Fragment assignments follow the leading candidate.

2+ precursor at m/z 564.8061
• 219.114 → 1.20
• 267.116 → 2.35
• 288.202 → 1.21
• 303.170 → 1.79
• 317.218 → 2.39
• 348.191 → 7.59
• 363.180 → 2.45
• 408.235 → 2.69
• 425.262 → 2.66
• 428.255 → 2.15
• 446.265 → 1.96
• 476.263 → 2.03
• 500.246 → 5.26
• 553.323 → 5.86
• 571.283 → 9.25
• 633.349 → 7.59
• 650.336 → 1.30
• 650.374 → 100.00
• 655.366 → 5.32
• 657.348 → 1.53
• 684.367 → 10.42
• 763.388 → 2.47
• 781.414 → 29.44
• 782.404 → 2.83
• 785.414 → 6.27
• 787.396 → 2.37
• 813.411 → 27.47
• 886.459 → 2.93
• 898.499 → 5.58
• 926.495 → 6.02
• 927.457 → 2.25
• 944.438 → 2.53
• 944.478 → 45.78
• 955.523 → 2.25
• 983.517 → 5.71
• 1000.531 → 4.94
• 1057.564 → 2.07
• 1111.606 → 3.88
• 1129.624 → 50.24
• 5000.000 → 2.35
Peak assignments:
288.202  y2
348.191  b3
363.180  int PQH
408.235  y3-NH3
425.262  y3
476.263  int PQHI
553.323  y4
633.349  y5-NH3
650.374  y5
781.414  y6
927.457  y7-NH3
944.478  y7
1057.564  y8
Candidate sequences:
  AIYMPQHIR (very high, 99%)
Chemical formula: C51H81N15O12S
Theoretical neutral mass: 1127.5910 Da
Explained intensity: 55%
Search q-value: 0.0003
From protein: Uncharacterized protein (XAT740_LOCUS29354, A0A815EER3)
Probably mixed in: LRDDAIELGK (2+), giving y3 317.218, b4 500.246, b5 571.283, b6 684.367, b7 813.411, b8 926.495, b9 983.517

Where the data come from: organism=Adineta vaga. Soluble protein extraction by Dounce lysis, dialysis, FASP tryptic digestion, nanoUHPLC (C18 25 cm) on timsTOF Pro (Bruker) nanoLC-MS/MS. Recorded for this sample: material: whole animal soluble protein extract. Enzyme used for proteolysis: trypsin. Spectrometer: timsTOF Pro.